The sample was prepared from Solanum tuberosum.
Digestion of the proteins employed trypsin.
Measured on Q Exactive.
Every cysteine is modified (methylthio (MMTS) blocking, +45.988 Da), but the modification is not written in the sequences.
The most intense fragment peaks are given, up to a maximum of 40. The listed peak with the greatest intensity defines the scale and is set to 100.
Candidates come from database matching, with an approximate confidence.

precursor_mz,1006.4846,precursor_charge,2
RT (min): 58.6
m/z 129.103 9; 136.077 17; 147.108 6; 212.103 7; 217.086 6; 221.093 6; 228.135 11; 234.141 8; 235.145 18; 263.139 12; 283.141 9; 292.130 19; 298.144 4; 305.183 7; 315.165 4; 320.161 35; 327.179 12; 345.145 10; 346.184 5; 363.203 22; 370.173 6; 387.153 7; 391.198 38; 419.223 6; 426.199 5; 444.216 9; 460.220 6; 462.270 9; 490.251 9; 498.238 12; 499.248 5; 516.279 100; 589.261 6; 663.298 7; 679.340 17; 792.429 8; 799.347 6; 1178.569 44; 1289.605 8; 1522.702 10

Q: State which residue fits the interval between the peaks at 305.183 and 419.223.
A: The difference is 114.040, which corresponds to asparagine (N), residue mass 114.043.

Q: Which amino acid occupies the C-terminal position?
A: Residue: lysine (K).

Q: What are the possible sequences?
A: VYGAVSEQPSSDLYPNASK, confident

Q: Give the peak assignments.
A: y3 305.183, y4 419.223, y5 516.279, y6 679.340, y7 792.429, y11 1178.569, y14 1522.702, b2 263.139, b3 320.161, b4 391.198, y1-H2O 129.103, y5-NH3 499.248, y12-NH3 1289.605, a2 235.145, a4 363.203, internal-PN 212.103, internal-YG 221.093, internal-GAV 228.135, internal-PNA 283.141, internal-YGA 292.130, internal-GAVS 315.165, internal-PNAS 370.173, internal-PSSD 387.153, internal-PSSDLY 663.298, Y immonium 136.077

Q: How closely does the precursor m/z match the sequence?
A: Expected m/z 1006.4840; deviation +0.6 ppm.

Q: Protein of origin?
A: Elongation factor-like protein (Q3HVL1), residues 39 to 57.

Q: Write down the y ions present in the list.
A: y3, y4, y5, y6, y7, y11 and y14.